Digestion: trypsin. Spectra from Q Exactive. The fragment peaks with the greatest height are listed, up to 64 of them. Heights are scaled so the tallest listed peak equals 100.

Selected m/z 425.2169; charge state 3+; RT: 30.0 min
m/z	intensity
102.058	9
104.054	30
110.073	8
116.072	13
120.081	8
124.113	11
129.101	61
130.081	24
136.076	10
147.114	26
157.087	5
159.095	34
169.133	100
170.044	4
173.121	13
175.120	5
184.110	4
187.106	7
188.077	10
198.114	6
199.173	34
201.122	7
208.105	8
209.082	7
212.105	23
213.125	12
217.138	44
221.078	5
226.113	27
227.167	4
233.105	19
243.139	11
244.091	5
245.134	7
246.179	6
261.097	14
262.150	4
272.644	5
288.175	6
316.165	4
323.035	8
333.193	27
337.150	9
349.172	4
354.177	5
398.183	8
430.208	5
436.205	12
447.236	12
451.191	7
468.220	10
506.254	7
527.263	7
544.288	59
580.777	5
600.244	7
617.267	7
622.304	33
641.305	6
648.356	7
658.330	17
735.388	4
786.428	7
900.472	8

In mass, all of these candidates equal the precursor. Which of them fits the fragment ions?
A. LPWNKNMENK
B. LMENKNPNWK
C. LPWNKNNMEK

The answer is B. Matched b and y ions per candidate: 2 for A, 10 for B and 2 for C.

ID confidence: almost certain, 99%
Identified fragments: 104.054: immonium M, 129.101: y1-H2O+, 147.114: y1+, 159.095: immonium W, 217.138: a2+, 245.134: b2+, 272.644: y4++, 316.165: y2-NH3+, 333.193: y2+, 398.183: int(PNW), 430.208: y3-NH3+, 447.236: y3+, 506.254: y8-H2O++, 527.263: y4-NH3+, 544.288: y4+, 580.777: y9++, 641.305: y5-NH3+, 658.330: y5+, 786.428: y6+, 900.472: y7+